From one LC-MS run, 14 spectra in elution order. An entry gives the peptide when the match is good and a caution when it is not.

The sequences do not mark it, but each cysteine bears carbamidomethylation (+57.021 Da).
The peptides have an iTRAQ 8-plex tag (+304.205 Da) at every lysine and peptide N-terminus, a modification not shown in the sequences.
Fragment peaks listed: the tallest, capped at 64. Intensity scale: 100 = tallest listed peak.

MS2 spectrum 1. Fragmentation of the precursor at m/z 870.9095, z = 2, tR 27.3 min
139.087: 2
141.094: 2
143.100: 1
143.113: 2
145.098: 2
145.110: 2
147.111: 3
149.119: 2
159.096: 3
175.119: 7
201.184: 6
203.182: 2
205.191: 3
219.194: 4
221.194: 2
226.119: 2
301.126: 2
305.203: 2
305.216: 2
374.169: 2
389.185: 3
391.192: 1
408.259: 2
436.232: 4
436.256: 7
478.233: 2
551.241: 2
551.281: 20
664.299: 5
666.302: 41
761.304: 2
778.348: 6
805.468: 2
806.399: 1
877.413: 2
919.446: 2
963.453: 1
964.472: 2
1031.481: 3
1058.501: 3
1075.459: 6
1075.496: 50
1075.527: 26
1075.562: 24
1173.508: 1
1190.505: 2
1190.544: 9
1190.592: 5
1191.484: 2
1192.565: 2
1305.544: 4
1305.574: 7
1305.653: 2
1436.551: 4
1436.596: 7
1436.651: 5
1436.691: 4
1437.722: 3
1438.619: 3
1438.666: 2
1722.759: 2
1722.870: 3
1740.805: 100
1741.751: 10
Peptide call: MDDPTVNWSSER
Confidence: 0.99
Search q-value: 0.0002
Annotation: 175.12 = y1 | 374.17 = y3-NH3 | 391.19 = y3 | 408.26 = a1 | 436.26 = b1 | 478.23 = y4 | 551.28 = b2 | 664.30 = y5 | 666.30 = b3 | 778.35 = y6 | 877.41 = y7 | 1058.50 = y9-NH3 | 1075.53 = y9 | 1173.51 = y10-NH3 | 1190.54 = y10 | 1305.57 = y11

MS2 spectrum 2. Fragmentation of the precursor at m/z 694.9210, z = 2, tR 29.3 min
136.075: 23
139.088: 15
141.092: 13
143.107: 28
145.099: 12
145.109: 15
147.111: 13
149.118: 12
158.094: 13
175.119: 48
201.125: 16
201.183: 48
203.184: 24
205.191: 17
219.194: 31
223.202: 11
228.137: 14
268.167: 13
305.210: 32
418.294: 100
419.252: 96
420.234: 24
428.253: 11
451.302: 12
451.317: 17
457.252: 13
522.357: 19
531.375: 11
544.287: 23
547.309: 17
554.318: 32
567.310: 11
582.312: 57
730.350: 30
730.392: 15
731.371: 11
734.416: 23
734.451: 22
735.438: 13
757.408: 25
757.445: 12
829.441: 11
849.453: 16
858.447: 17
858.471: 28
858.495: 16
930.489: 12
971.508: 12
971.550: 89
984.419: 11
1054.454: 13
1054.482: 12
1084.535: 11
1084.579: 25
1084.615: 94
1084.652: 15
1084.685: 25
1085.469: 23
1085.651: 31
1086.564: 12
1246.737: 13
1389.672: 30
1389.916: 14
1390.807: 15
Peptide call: LITPAVVSER
Confidence: 0.90
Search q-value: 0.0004
Annotation: 158.09 = y1-NH3 | 175.12 = y1 | 305.21 = intact tag | 418.29 = b1 | 531.38 = b2 | 757.41 = y7 | 858.47 = y8 | 971.55 = y9

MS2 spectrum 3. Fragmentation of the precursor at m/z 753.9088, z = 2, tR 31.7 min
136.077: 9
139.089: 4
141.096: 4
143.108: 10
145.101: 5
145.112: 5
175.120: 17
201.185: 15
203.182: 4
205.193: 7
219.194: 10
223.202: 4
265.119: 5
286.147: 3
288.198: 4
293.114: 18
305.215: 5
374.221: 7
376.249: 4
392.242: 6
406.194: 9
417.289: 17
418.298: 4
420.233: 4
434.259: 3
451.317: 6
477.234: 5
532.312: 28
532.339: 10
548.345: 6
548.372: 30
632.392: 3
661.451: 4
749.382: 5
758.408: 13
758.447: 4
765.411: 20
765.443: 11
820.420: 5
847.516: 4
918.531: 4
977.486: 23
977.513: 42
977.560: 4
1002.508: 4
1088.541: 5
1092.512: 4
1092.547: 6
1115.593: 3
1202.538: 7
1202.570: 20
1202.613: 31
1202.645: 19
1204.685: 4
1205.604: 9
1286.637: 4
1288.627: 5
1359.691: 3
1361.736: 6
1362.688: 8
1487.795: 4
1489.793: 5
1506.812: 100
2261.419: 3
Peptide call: SLEDALAEAQR
Confidence: 0.90
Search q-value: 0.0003
Annotation: 175.12 = y1 | 286.15 = y2-NH3 | 374.22 = y3 | 392.24 = b1 | 749.38 = b4 | 758.41 = y7 | 820.42 = b5 | 1115.59 = b8-H2O

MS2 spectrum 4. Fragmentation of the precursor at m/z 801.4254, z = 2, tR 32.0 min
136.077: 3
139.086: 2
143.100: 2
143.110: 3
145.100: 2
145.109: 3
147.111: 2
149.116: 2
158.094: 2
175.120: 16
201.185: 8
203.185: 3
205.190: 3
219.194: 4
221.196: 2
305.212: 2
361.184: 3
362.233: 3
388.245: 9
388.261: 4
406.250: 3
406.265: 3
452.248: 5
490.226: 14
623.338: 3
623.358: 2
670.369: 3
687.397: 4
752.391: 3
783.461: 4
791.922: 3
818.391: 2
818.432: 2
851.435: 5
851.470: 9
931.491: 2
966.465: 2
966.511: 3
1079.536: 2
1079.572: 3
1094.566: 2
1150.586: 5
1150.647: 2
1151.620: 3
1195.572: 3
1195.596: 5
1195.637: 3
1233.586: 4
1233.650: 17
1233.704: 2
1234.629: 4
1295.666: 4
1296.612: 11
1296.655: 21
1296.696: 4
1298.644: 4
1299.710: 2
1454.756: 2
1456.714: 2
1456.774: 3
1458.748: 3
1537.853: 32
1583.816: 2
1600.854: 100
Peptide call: M(+15.99)ALDVEIATYR
Confidence: 0.90
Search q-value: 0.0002
Annotation: 136.08 = Imm-Y | 158.09 = y1-NH3 | 175.12 = y1 | 305.21 = intact tag | 452.25 = b1 | 623.36 = y5 | 687.40 = b4-CH4SO | 752.39 = y6 | 851.47 = y7 | 1079.57 = y9

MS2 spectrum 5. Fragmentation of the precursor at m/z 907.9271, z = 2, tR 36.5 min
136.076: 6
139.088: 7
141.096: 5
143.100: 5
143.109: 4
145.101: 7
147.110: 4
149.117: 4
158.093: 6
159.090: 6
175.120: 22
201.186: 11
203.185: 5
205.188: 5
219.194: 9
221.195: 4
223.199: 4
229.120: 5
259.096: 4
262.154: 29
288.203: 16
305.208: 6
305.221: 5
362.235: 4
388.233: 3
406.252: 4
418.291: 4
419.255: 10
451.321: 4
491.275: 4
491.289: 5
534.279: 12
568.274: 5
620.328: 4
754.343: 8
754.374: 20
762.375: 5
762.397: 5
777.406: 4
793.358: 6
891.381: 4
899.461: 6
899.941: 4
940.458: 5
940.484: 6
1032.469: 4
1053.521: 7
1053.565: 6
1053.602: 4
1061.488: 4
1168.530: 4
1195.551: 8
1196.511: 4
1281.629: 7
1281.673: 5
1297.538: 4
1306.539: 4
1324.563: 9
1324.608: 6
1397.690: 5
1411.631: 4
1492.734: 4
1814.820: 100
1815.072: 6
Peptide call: WEYYDSVYTER
Confidence: 0.99
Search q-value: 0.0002
Annotation: 136.08 = Imm-Y | 158.09 = y1-NH3 | 159.09 = Imm-W | 175.12 = y1 | 491.29 = b1 | 568.27 = y4 | 620.33 = b2 | 754.37 = y6 | 1032.47 = y8 | 1061.49 = b5 | 1306.54 = y10-H2O | 1324.56 = y10

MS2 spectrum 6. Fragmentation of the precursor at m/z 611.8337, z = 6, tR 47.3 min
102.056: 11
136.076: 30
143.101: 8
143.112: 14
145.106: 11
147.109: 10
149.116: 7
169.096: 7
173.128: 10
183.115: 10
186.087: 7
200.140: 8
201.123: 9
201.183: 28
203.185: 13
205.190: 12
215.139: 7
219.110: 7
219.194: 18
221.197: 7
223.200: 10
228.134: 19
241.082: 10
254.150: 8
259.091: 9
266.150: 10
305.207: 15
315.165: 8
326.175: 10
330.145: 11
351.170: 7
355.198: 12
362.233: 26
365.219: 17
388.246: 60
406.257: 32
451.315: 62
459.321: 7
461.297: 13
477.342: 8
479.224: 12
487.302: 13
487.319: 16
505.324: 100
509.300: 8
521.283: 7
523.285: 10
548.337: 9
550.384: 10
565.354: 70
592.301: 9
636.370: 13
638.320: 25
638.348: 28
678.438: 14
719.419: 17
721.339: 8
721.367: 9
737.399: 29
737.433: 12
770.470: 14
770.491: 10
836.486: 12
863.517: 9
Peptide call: TVPPAVTGITFLSGGQSEEEASINLNAINK
Confidence: 0.60
Annotation: 102.06 = Imm-E | 266.15 = int(PPA) | 305.21 = intact tag | 315.17 = int(SIN) | 406.26 = b1 | 451.32 = y1 | 487.32 = b2-H2O | 505.32 = b2 | 523.29 = int(PPAVTG) | 565.35 = y2 | 678.44 = y3 | 737.40 = y11-NH3++ | 770.47 = b5 | 863.52 = y5

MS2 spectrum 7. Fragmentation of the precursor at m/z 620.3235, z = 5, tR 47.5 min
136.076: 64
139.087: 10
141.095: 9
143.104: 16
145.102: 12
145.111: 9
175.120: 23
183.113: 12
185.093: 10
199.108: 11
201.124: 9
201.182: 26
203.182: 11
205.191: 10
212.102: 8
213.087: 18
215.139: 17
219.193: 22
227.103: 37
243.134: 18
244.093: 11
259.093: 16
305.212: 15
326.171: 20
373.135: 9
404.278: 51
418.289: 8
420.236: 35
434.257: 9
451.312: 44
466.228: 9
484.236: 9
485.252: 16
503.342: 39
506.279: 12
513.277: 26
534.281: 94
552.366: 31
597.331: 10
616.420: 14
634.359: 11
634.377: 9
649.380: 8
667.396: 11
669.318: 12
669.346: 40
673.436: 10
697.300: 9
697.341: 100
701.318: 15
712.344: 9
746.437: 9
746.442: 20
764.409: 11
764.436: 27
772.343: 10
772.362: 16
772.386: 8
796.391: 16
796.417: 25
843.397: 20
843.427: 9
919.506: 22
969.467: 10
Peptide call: DNYVPEVSALDQEIIEVDPDTK
Confidence: 0.90
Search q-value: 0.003
Annotation: 136.08 = Imm-Y | 305.21 = intact tag | 326.17 = int(VPE) | 373.14 = int(DQE) | 420.24 = b1 | 451.31 = y1 | 484.24 = int(PEVSA) | 506.28 = a2 | 534.28 = b2 | 552.37 = y2 | 649.38 = y3-H2O | 667.40 = y3 | 669.35 = a3 | 697.34 = b3 | 746.44 = y4-H2O | 764.44 = y4 | 796.42 = b4

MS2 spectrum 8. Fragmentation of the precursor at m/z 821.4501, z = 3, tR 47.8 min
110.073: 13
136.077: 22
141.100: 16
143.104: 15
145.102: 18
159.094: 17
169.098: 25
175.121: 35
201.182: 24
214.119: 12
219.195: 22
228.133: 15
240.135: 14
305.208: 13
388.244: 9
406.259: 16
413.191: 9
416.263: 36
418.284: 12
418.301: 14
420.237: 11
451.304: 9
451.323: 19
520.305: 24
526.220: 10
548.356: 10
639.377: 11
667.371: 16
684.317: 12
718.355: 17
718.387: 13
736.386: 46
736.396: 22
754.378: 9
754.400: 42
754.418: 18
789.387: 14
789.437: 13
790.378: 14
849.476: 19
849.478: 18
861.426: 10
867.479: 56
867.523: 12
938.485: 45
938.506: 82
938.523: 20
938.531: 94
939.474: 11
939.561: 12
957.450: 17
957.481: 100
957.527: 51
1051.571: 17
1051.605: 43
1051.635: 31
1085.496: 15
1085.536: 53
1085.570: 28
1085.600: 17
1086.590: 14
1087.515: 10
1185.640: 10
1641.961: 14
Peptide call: TNFSLAILNVGAPAAGMNAAVR
Confidence: 0.99
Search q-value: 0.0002
Annotation: 175.12 = y1 | 228.13 = int(VGA) | 240.14 = int(APA) | 406.26 = b1 | 416.26 = y4 | 520.31 = b2 | 639.38 = a3 | 667.37 = b3 | 718.36 = y7 | 736.40 = b4-H2O | 754.40 = b4 | 849.48 = b5-H2O | 867.48 = b5 | 938.52 = b6 | 957.48 = y10 | 1051.61 = b7 | 1085.54 = y12

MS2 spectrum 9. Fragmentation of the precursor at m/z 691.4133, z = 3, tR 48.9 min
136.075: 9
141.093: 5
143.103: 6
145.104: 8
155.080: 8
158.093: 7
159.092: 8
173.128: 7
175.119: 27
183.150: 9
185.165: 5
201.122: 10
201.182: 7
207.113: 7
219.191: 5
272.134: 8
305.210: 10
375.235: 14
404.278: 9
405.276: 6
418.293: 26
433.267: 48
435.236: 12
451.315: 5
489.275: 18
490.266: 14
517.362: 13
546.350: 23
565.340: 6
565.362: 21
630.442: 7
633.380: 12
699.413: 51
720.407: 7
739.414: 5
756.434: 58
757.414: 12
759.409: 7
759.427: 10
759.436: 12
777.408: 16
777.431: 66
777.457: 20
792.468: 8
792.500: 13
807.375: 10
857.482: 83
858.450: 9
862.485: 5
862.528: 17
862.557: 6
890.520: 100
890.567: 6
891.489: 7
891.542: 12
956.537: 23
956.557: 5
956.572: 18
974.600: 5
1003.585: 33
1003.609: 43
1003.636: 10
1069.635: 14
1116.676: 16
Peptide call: QLSSGLLLVTGPLSLNR
Confidence: 0.99
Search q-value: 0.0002
Annotation: 155.08 = int(GP) | 158.09 = y1-NH3 | 173.13 = int(LS-CO) | 175.12 = y1 | 201.12 = int(LS) | 272.13 = y2-NH3 | 305.21 = intact tag | 405.28 = a1 | 433.27 = b1 | 489.28 = y4 | 546.35 = b2 | 633.38 = b3 | 699.41 = y6 | 720.41 = b4 | 739.41 = y7-NH3 | 756.43 = y7 | 759.43 = b5-H2O | 777.43 = b5 | 857.48 = y8 | 862.53 = a6 | 890.52 = b6 | 956.56 = y9 | 1003.61 = b7 | 1069.64 = y10 | 1116.68 = b8

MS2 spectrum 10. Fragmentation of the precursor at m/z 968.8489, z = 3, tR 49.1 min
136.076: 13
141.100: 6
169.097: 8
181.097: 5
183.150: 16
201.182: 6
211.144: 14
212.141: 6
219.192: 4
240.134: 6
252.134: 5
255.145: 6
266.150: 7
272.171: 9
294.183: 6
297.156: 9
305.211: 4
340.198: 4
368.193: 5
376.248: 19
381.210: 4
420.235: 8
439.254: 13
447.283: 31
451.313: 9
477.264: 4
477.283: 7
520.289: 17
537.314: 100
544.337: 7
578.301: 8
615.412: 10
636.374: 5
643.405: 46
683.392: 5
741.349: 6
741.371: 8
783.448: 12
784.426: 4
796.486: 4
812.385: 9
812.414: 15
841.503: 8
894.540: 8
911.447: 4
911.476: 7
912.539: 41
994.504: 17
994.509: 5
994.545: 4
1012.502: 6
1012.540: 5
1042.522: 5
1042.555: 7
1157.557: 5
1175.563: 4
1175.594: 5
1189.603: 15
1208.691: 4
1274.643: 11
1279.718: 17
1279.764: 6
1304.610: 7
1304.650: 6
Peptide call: DGTYAVTYVPLTAGMYTLTMK
Confidence: 0.99
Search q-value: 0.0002
Annotation: 136.08 = Imm-Y | 305.21 = intact tag | 420.24 = b1 | 451.31 = y1 | 477.26 = b2 | 578.30 = b3 | 741.37 = b4 | 796.49 = y4 | 812.41 = b5 | 911.48 = b6 | 994.51 = b7-H2O | 1012.54 = b7 | 1157.56 = b8-H2O | 1175.59 = b8 | 1274.64 = b9

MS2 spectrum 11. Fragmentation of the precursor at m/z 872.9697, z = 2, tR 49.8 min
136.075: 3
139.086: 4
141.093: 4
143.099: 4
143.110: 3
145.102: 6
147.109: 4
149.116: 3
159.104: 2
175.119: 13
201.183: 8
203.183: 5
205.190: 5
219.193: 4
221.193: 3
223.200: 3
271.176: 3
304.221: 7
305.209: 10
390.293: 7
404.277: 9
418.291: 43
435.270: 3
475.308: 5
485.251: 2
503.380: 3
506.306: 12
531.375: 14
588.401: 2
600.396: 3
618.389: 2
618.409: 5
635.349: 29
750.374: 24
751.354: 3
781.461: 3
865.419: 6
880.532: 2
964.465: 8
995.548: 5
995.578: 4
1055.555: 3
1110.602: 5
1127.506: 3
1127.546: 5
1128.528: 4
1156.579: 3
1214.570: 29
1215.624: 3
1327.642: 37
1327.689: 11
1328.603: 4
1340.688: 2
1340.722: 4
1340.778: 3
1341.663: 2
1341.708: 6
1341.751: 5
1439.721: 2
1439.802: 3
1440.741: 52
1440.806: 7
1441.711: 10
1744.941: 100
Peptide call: LLSYVDDEAFIR
Confidence: 0.99
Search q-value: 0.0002
Annotation: 136.08 = Imm-Y | 175.12 = y1 | 271.18 = y2-NH3 | 305.21 = intact tag | 390.29 = a1 | 418.29 = b1 | 435.27 = y3 | 503.38 = a2 | 506.31 = y4 | 531.38 = b2 | 600.40 = b3-H2O | 618.41 = b3 | 635.35 = y5 | 750.37 = y6 | 781.46 = b4 | 865.42 = y7 | 880.53 = b5 | 964.47 = y8 | 995.58 = b6 | 1110.60 = b7 | 1127.55 = y9 | 1214.57 = y10 | 1327.64 = y11 | 1439.72 = b10-H2O | 1744.94 = p

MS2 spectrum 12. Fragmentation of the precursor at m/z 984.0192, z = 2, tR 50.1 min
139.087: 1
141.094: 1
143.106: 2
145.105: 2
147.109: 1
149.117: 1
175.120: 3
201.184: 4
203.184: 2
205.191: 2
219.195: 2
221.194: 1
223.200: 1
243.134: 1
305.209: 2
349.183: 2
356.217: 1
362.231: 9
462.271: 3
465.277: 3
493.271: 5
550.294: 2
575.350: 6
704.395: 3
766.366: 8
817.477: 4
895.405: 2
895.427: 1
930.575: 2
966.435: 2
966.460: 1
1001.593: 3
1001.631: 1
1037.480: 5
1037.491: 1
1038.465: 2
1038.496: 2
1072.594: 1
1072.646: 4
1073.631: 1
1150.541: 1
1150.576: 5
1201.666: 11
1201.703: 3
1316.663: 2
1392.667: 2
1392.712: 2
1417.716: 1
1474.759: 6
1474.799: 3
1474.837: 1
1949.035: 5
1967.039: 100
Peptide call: GMGTDEAAIIEILSSR
Confidence: 0.99
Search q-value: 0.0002
Annotation: 175.12 = y1 | 349.18 = y3 | 356.22 = int(IIE) | 362.23 = b1 | 462.27 = y4 | 465.28 = a2 | 493.27 = b2 | 550.29 = b3 | 575.35 = y5 | 704.40 = y6 | 766.37 = b5 | 817.48 = y7 | 895.41 = b6 | 930.58 = y8 | 966.46 = b7 | 1001.59 = y9 | 1037.49 = b8 | 1072.65 = y10 | 1150.58 = b9 | 1201.67 = y11 | 1392.71 = b11 | 1474.76 = y14 | 1967.04 = p

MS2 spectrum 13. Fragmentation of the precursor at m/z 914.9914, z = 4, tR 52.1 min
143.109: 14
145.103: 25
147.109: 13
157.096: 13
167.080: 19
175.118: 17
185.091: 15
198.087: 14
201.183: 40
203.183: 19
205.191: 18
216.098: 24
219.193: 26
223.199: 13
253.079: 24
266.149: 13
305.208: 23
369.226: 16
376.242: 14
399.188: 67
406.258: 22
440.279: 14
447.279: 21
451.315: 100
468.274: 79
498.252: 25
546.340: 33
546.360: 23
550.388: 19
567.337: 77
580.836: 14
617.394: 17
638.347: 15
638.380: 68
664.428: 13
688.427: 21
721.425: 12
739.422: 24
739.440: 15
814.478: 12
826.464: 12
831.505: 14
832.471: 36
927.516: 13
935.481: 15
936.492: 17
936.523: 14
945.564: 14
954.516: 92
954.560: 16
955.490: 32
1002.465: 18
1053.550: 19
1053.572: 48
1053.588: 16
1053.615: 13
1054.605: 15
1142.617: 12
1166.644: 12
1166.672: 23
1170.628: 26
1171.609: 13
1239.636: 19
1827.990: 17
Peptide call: AAVAASGLNTLLEGDGQFTLLAPTNEAFEK
Confidence: 0.90
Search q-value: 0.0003
Annotation: 447.28 = b2 | 451.32 = y1 | 546.36 = b3 | 617.39 = b4 | 688.43 = b5 | 814.48 = b7-H2O | 832.47 = b7 | 927.52 = y5 | 945.56 = b8 | 1142.62 = y7 | 1239.64 = y8

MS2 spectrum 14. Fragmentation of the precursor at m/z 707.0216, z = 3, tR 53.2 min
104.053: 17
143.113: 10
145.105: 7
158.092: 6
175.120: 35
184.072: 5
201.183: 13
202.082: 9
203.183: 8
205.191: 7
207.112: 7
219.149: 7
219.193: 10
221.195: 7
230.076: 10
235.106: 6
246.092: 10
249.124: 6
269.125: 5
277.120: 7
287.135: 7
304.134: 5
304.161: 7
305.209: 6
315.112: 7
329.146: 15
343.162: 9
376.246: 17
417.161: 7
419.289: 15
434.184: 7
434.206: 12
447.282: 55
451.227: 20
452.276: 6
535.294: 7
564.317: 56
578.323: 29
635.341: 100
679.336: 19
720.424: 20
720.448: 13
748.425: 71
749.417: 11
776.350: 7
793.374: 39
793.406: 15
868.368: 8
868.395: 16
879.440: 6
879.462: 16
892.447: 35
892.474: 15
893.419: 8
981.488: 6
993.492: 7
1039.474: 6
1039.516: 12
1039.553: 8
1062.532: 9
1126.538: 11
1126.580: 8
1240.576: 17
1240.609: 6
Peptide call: FADDDLIIDFDNFVR
Confidence: 0.90
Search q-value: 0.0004
Annotation: 158.09 = y1-NH3 | 175.12 = y1 | 305.21 = intact tag | 452.28 = b1 | 535.29 = y4 | 868.40 = b5 | 981.49 = b6

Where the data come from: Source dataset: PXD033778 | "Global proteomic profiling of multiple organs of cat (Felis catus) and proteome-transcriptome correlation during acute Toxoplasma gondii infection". The sample material stems from Felis catus. Cats were orally infected with Toxoplasma gondii PRU cysts or given PBS, and six organs were harvested on day 7 post-infection. iTRAQ 8-plex proteomics compared infected and control cats in each organ. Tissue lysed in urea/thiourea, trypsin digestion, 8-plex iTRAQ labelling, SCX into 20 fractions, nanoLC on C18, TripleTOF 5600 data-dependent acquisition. Sample conditions: time: 7 days post-infection. The sample was digested using trypsin. Run on TripleTOF 5600.